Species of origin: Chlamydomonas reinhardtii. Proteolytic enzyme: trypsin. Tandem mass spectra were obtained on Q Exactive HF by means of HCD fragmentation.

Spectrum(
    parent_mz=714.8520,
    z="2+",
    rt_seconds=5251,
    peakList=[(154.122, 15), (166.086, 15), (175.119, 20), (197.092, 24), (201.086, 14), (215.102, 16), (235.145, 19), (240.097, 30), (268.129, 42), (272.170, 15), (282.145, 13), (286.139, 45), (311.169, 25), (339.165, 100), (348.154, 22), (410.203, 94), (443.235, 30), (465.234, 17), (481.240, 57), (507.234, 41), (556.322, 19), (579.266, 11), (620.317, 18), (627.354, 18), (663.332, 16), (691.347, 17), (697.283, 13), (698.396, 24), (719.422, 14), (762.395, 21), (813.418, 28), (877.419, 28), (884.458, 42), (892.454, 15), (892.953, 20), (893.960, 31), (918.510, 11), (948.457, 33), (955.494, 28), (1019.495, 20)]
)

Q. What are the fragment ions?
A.
y1: 175.119
y5: 507.234
y6: 620.317
y7: 691.347
y8: 762.395
y9: 877.419
y10: 948.457
y11: 1019.495
b2: 240.097
b3: 339.165
b4: 410.203
b5: 481.240
y5-CH4SO: 443.235
y6-CH4SO: 556.322
y7-CH4SO: 627.354
y8-CH4SO: 698.396
y9-CH4SO: 813.418
y10-CH4SO: 884.458
y11-CH4SO: 955.494
a3: 311.169

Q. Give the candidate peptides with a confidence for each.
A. (-17.03)-QQVAAADAALGGM(+15.99)AR
Match confidence: 99%
Next best: none

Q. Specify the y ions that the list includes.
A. y1, y5, y6, y7, y8, y9, y10 and y11.

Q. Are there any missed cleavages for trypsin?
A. No, none.